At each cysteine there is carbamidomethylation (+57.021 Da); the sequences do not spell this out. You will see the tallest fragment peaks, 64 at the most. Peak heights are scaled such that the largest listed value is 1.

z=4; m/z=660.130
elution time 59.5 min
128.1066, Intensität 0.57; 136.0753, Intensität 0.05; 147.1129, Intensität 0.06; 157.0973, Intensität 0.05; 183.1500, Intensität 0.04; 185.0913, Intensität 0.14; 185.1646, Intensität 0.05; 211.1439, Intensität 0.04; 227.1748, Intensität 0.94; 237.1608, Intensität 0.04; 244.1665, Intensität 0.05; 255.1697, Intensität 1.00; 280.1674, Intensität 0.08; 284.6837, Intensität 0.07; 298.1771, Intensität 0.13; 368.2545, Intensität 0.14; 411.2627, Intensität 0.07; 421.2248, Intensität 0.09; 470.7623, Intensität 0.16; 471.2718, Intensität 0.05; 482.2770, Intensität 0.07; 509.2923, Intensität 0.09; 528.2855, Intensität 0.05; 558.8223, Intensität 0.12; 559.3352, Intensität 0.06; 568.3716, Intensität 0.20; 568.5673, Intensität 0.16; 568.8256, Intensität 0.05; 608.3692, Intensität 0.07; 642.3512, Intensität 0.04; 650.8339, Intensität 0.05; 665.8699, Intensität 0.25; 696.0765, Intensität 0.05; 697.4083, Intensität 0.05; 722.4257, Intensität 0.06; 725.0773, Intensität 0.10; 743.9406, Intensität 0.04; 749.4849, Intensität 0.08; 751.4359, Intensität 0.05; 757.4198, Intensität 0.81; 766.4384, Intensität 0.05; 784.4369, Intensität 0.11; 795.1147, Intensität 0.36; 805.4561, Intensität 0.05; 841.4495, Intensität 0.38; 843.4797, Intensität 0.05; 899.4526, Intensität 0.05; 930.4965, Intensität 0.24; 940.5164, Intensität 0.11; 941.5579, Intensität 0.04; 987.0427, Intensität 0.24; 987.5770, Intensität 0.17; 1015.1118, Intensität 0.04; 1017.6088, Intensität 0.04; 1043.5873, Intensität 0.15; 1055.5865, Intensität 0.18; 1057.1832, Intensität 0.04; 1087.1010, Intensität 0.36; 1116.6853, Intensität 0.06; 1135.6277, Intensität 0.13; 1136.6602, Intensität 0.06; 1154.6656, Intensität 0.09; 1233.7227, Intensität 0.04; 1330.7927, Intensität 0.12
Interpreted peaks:
ion	m/z
a1+	128.1066
imm. Y	136.0753
y1+	147.1129
int(VG)	157.0973
int(LP-CO)	183.1500
int(PS)	185.0913
int(LP)	211.1439
a2+	227.1748
b2-H2O+	237.1608
y2+	244.1665
b2+	255.1697
y5++	284.6837
y3-NH3+	298.1771
b3+	368.2545
int(LPSL)	411.2627
y8++	421.2248
y9++	470.7623
y10++	528.2855
y6+	697.4083
y20+++	725.0773
y21+++	757.4198
y7+	784.4369
y22+++	795.1147
y8+	841.4495
y15++	843.4797
y17++	930.4965
y9+	940.5164
y18++	987.0427
y19++	1043.5873
y20++	1087.1010
y21++	1135.6277
Rank 1: [+42.0106]-LVLPSLISSRIYVVDVGSEPRAPK
Confidence: very high, 99%
PTMs: acetylation on the N-terminus
Formula: C120H201N31O35
Calculated mass: 2636.4901 Da
Cleavages seen: 15 of 23
Observed mass: 2636.491 Da
Residues the ladder does not order: L1-V2, R10-V14, P20-A22

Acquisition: Sample from Homo sapiens. Digestion protease: trypsin. MS/MS fragmentation: HCD.